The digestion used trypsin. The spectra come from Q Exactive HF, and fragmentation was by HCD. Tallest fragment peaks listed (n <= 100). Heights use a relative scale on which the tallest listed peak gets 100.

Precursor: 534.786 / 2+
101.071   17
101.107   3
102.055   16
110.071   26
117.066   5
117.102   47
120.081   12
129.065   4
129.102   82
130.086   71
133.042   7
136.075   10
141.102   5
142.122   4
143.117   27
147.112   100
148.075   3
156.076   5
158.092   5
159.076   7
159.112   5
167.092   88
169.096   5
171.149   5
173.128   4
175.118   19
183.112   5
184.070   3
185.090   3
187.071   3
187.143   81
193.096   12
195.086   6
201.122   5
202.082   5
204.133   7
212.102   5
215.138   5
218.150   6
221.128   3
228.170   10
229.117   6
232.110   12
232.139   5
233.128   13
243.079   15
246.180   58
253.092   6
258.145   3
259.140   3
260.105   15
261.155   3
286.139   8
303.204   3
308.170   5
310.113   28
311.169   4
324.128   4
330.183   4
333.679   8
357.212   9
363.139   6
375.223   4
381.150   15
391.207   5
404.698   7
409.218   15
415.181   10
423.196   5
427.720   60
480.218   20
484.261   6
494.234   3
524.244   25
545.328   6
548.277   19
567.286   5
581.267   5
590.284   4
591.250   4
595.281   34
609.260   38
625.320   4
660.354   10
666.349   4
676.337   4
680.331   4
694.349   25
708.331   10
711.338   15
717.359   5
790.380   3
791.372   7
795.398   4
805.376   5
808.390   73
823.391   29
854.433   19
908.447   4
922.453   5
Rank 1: TIH(cam)DAVEVK
Confidence in the match: 90%
Matched intensity: 57% | Backbone bonds with an ion: 8 of 8 | Neutral mass: 1067.557 Da | Residues whose order the peaks leave open: none
Peak identities:
ion	m/z
y_1	147.112
y_1-H2O	129.102
a_2	187.143
y_1-NH3	130.086
y_7²⁺	427.720
y_2	246.180
b_5	595.281
b_7	823.391
int. H(cam)D	310.113
Imm-H	110.071
b_6	694.349
b_4	524.244
int. H(cam)DAV	480.218
y_7	854.433
Imm-E	102.055
b_3	409.218
int. H(cam)DA	381.150
int. DAVE	415.181
y_2-H2O	228.170
y_6	660.354
y_3-H2O	357.212
int. DAV	286.139
int. DA-CO	159.076
y_8²⁺	484.261
int. VE	229.117
y_5	545.328
int. VE-CO	201.122
a_5	567.286
int. IH(cam)D	423.196
b_2	215.138
b_7-H2O	805.376
b_3-H2O	391.207
b_8	922.453
int. IH(cam)	308.170
a_6	666.349
b_6-H2O	676.337
a_7	795.398
y_3	375.223
Imm-K	101.107
int. IH(cam)DA	494.234
int. DA	187.071